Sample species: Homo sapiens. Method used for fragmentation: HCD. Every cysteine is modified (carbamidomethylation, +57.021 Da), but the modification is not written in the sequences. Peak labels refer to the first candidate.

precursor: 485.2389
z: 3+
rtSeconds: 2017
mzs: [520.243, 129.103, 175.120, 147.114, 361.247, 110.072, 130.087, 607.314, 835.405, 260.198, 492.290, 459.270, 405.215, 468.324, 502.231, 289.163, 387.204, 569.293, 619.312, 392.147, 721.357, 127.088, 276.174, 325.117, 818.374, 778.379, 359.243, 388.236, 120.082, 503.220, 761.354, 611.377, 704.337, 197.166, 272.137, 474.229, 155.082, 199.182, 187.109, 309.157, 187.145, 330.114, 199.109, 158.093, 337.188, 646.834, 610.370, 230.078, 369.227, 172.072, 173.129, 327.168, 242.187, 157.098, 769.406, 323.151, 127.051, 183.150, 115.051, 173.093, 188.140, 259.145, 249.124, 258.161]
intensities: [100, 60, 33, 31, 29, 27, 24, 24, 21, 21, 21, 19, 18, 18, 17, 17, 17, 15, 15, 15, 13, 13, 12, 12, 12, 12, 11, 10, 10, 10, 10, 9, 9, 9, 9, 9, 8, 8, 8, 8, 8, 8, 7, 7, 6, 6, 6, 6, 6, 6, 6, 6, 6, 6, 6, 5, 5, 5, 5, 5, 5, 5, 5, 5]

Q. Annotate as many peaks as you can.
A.
internal GG: 115.051
imm F: 120.082
y1-H2O: 129.103
y1-NH3: 130.087
y1: 147.114
internal VG: 157.098
internal GN: 172.072
internal ND: 230.078
y2-H2O: 242.187
b2-H2O: 258.161
b2-NH3: 259.145
y2: 260.198
b2: 276.174
y3: 361.247
b3-H2O: 387.204
internal FED: 392.147
b3: 405.215
y4: 492.290
b4-H2O: 502.231
b4-NH3: 503.220
b4: 520.243
y5: 607.314
b5: 619.312
y6-NH3: 704.337
y6: 721.357
y7-NH3: 761.354
y7: 778.379
y8-NH3: 818.374
y8: 835.405

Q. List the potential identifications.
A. KFEDVGGNDMTLK
Estimated confidence: very high